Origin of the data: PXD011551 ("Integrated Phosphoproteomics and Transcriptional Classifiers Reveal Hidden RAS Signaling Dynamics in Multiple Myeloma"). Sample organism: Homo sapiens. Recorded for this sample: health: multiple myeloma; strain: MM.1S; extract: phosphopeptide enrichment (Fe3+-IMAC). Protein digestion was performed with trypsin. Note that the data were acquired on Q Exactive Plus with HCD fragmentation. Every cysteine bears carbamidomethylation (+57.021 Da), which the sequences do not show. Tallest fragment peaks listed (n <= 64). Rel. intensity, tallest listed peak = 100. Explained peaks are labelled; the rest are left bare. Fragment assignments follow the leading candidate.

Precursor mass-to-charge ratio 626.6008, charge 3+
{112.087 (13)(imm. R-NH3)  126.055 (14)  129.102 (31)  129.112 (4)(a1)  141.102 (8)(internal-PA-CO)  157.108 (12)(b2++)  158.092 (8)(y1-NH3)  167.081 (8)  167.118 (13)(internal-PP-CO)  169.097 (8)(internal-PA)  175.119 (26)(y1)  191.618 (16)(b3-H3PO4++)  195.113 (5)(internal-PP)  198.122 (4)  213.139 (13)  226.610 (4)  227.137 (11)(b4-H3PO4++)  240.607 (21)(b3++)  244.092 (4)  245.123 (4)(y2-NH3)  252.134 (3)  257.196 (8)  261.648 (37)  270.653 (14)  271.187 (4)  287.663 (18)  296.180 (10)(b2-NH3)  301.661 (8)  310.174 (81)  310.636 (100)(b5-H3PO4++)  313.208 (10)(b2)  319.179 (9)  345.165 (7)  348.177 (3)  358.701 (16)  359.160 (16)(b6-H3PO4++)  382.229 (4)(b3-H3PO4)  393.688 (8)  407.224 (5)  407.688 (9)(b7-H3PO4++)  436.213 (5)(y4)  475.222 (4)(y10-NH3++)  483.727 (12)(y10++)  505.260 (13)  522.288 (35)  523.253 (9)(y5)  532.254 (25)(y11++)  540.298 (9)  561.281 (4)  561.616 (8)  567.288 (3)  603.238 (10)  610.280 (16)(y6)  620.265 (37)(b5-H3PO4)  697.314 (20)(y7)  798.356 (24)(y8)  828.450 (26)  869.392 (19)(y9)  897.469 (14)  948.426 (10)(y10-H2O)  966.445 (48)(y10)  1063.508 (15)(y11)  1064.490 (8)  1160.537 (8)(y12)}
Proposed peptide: RRS(ph)AS(ph)PPPATSSSSSSR - 0.99
Modifications: phosphorylation on S3 and phosphorylation on S5 | Elemental formula: C67H118N26O33P2 | Calculated mass: 1876.7830 Da | Precursor error: -1.3 ppm | Matched intensity: 56% | Bond coverage: 12 of 16 | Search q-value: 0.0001 | Species: Homo sapiens | Order taken from the database: A4-S5